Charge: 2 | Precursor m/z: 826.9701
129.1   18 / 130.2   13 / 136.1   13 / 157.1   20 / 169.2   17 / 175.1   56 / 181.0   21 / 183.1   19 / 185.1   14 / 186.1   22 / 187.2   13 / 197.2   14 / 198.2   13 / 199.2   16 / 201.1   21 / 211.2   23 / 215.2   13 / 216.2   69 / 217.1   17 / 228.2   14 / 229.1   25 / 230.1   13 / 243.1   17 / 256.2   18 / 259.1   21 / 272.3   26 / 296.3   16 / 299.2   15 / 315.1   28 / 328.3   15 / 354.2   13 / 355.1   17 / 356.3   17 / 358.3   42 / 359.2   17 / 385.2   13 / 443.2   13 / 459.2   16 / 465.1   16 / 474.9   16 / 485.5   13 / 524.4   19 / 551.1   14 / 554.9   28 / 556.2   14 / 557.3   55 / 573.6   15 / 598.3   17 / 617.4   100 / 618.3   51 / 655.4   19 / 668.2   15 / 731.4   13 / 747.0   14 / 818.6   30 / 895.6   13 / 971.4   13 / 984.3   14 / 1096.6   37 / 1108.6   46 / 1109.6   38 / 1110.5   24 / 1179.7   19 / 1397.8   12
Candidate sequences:
1) RVPSEGLELDVLVAR [90%]
Modified residues: none; Bond coverage: 3 of 14; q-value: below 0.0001; Precursor neutral mass: 1651.926 Da; Order taken from the database: R1-V2, P3-D10, V11-A14
What each peak is:
y1 175.1
y5 557.3
b10 1096.6
y2-17 229.1
y1-18 157.1
b2 256.2
a1 129.1
y3-17 328.3
a2 or y2-18 228.2
y13 1397.8

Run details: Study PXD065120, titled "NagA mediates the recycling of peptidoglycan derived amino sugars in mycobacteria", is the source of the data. Origin (species): Mycolicibacterium smegmatis. Experimental condition: material: whole cells; medium: Middlebrook 7H9; time: mid-exponential phase (OD600 0.8); genotype: wild type. The proteins had been digested by trypsin. Recorded on Orbitrap Fusion. Expect fragment mass errors of up to 0.5 m/z.